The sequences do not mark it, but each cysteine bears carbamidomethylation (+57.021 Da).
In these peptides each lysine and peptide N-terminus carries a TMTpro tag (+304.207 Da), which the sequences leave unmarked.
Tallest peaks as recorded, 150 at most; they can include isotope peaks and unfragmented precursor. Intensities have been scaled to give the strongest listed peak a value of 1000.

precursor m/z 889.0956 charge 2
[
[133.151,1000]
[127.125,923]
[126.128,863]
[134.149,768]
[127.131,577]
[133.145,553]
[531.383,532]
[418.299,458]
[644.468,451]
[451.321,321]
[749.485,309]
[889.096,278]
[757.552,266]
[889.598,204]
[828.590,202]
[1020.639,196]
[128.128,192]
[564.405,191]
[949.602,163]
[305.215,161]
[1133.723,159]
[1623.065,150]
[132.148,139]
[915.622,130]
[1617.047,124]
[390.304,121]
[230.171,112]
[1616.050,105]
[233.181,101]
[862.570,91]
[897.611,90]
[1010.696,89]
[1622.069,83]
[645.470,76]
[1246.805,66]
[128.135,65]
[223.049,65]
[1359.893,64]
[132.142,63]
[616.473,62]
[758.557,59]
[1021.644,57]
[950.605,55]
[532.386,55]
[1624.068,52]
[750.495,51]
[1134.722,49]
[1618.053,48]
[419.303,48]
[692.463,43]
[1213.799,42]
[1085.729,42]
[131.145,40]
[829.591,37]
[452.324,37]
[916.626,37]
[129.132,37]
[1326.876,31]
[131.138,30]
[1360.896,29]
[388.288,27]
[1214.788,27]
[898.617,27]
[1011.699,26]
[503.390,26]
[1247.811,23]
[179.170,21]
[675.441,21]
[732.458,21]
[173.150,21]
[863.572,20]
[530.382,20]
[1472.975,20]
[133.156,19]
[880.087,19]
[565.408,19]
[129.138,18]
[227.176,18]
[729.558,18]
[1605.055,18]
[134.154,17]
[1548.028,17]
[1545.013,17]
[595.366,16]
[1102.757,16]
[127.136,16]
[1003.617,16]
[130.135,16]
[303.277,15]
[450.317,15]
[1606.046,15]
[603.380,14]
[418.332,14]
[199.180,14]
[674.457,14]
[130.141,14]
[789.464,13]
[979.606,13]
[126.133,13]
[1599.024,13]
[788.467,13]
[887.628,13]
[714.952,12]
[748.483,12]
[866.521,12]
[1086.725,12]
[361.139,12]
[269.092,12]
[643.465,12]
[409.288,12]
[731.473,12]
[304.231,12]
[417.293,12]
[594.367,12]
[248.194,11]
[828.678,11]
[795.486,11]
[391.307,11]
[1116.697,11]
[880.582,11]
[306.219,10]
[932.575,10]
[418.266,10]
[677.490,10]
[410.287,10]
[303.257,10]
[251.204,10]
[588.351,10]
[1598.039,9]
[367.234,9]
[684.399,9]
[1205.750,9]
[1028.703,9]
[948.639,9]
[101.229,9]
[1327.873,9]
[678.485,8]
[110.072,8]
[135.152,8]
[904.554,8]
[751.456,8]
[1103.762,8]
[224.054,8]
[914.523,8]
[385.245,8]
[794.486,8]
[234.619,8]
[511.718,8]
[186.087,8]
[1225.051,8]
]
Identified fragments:
451.321  y1
564.405  y2
692.463  y3
749.485  y4
862.570  y5
949.602  y6
1020.639  y7
1133.723  y8
1246.805  y9
1359.893  y10
418.299  b1
531.383  b2
644.468  b3
757.552  b4
828.590  b5
915.622  b6
1028.703  b7
1085.729  b8
1326.876  b10
674.457  y3-H2O
675.441  y3-NH3
731.473  y4-H2O
732.458  y4-NH3
932.575  y6-NH3
1003.617  y7-NH3
1116.697  y8-NH3
897.611  b6-H2O
1010.696  b7-H2O
390.304  a1
503.390  a2
616.473  a3
729.558  a4
887.628  a6
880.087  p-H2O 2+
889.096  p 2+
186.087  internal GQ
199.180  internal LI-CO
227.176  internal LI
385.245  internal IIAS
305.215  intact tag
126.128  tag reporter
126.133  tag reporter
127.125  tag reporter
127.131  tag reporter
127.136  tag reporter
128.128  tag reporter
128.135  tag reporter
129.132  tag reporter
129.138  tag reporter
130.135  tag reporter
130.141  tag reporter
131.138  tag reporter
131.145  tag reporter
132.142  tag reporter
132.148  tag reporter
133.145  tag reporter
133.151  tag reporter
133.156  tag reporter
134.149  tag reporter
134.154  tag reporter
135.152  tag reporter
306.219  intact tag M+1
391.307  a1 M+1
419.303  b1 M+1
452.324  y1 M+1
532.386  b2 M+1
565.408  y2 M+1
645.470  b3 M+1
750.495  y4 M+1
758.557  b4 M+1
829.591  b5 M+1
863.572  y5 M+1
880.582  p-H2O 2+ M+1
889.598  p 2+ M+1
898.617  b6-H2O M+1
916.626  b6 M+1
950.605  y6 M+1
1011.699  b7-H2O M+1
1021.644  y7 M+1
1086.725  b8 M+1
1134.722  y8 M+1
1247.811  y9 M+1
1327.873  b10 M+1
1360.896  y10 M+1
Top hit: LLIIASIGQLK 0.99
Mods: only the fixed ones | Theoretical neutral mass: 1776.1734 Da | Backbone bonds with an ion: 10 of 10 | Source protein: Tubulin-specific chaperone E (TBCE, Q15813) | Protein's organism: Homo sapiens | Neutral mass: 1776.177 Da

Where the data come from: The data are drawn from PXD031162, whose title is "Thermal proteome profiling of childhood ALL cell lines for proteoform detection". The material is from Homo sapiens. Experimental condition: material: cells; health: childhood B cell precursor acute lymphoblastic leukemia; extract: soluble protein after heat treatment; fraction: 56. For digestion, trypsin was used. Instrument and fragmentation method: Q Exactive HF, HCD.